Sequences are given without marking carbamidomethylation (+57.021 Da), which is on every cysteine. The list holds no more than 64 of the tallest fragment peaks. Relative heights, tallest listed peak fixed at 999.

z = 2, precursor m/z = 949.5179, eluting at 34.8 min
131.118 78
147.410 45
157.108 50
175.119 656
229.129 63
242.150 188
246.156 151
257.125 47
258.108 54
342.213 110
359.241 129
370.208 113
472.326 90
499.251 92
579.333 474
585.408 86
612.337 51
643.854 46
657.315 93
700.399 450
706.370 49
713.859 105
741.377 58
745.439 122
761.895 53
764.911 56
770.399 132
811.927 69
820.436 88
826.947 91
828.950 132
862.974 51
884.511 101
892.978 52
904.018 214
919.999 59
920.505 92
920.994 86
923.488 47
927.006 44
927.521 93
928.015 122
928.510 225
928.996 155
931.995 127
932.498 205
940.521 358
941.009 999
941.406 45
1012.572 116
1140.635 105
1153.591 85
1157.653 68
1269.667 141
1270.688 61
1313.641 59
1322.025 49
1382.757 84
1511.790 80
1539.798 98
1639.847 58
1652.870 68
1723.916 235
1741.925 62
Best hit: LQQELEQQRCLLLAR (prob. 99%)
PTMs: only the fixed ones; Molecular formula: C80H140N26O25S; Calculated monoisotopic mass: 1897.0204 Da; Precursor error: +0.5 ppm; Share of listed intensity explained: 77%; Cleavages seen: 12 of 14; Residues whose order the peaks leave open: Q7-R9
Fragment assignments: y1-H2O at 157.108 | y1 at 175.119 | y2-NH3 at 229.129 | b2 at 242.150 | y2 at 246.156 | internal QQ at 257.125 | internal QE at 258.108 | a3 at 342.213 | y3 at 359.241 | b3 at 370.208 | y4 at 472.326 | b4 at 499.251 | y9²⁺ at 579.333 | y5 at 585.408 | b5 at 612.337 | y10²⁺ at 643.854 | b10²⁺ at 657.315 | y11²⁺ at 700.399 | b11²⁺ at 713.859 | b6 at 741.377 | y6 at 745.439 | b12-NH3²⁺ at 761.895 | y12²⁺ at 764.911 | b12²⁺ at 770.399 | y13-NH3²⁺ at 820.436 | b13²⁺ at 826.947 | y13²⁺ at 828.950 | y7-NH3 at 884.511 | y14²⁺ at 892.978 | p-H2O²⁺ at 940.521 | p-NH3²⁺ at 941.009 | y8-NH3 at 1012.572 | y9-NH3 at 1140.635 | b9 at 1153.591 | y9 at 1157.653 | y10-NH3 at 1269.667 | b10 at 1313.641 | y11-NH3 at 1382.757 | y12-NH3 at 1511.790 | b12 at 1539.798 | y13-NH3 at 1639.847 | b13 at 1652.870 | b14 at 1723.916

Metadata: Conditions of this sample: run type: standard. Dissociation method: HCD. Sample: chemically synthesised peptides.